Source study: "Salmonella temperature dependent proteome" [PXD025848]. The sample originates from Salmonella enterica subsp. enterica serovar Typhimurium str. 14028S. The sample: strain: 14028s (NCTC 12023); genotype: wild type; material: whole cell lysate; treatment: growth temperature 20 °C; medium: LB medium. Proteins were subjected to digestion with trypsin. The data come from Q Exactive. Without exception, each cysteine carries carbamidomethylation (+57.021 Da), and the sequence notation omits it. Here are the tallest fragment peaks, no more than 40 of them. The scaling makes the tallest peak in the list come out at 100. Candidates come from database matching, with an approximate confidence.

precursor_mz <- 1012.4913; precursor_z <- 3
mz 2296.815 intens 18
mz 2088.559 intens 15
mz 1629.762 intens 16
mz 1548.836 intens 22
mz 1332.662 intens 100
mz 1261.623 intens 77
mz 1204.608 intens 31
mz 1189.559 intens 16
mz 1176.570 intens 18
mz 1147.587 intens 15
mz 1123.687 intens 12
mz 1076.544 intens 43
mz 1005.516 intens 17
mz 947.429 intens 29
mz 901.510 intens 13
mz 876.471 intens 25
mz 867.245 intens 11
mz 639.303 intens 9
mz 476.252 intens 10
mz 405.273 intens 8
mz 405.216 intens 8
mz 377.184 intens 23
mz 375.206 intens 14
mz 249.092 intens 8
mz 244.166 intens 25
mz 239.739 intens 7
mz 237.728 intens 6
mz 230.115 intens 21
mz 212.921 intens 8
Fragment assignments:
- y2, 244.17
- y3, 375.21
- y4, 476.25
- y8, 876.47
- y9, 1005.52
- y10, 1076.54
- y11, 1147.59
- y12, 1204.61
- y13, 1261.62
- y14, 1332.66
- b2, 230.12
- b3, 377.18
- b9, 947.43
Possible sequences:
  TQFMGPEGVGNASLSNIAGGAAEGMLVTMPK (90%)
PTMs: none
Mass error: -1.4 ppm
Intensity explained: 69%
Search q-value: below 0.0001
Residues the ladder does not order: T1-Q2, M4-V9, G10-I17, G24-V27, P30-K31